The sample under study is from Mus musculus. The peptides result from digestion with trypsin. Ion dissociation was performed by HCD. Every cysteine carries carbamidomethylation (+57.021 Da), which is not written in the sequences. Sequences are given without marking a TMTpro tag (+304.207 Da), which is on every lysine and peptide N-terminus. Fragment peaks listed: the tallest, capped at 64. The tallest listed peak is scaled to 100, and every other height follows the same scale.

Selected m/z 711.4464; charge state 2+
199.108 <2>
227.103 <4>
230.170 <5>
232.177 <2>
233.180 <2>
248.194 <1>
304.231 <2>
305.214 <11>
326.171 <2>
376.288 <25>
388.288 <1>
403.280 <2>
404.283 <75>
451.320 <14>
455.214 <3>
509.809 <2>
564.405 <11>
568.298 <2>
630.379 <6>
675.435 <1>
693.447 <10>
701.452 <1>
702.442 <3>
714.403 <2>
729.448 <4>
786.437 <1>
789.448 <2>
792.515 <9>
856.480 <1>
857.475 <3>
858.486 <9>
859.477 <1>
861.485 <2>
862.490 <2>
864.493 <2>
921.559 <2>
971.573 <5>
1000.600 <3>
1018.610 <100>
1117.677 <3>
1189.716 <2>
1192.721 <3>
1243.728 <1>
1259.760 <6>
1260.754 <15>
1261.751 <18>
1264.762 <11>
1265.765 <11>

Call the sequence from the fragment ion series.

A neutral mass of 1420.878 Da follows from the precursor at m/z 711.4464 with charge 2+.

y ladder from the C-terminus, baseline water + proton = 19.018:
y1 451.320: +432.302 = K(+304.21)
y2 564.405: +113.085 = L/I
y3 693.447: +129.042 = E
y4 792.515: +99.068 = V
y5 921.559: +129.044 = E
y6 1018.610: +97.051 = P
From the last y ion to the whole peptide (MH+): 403.28 = V with the terminal +304.21

Series: b; read from: N-terminus; start: a proton (1.007):
b1 404.283: +403.276 = V with the terminal +304.21
b3 630.379: +226.096 = a gap consistent with E + P
b4 729.448: +99.069 = V
b5 858.486: +129.038 = E
b6 971.573: +113.087 = L/I
Delta (MH+ - H2O - last b): 432.30 = K(+304.21)

Matched to VPEVELK, 1420.879 Da calc. These steps cannot tell L from I.

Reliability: 99%
Peak annotations: {"199.11": "PE-CO internal", "227.10": "PE internal", "305.21": "cleaved tag", "326.17": "PEV internal", "376.29": "a1", "404.28": "b1", "451.32": "y1", "455.21": "PEVE internal", "509.81": "y6++", "564.41": "y2", "568.30": "PEVEL internal", "630.38": "b3", "675.44": "y3-H2O", "693.45": "y3", "701.45": "a4", "702.44": "p-H2O++", "729.45": "b4", "792.52": "y4", "858.49": "b5", "921.56": "y5", "971.57": "b6", "1000.60": "y6-H2O", "1018.61": "y6"}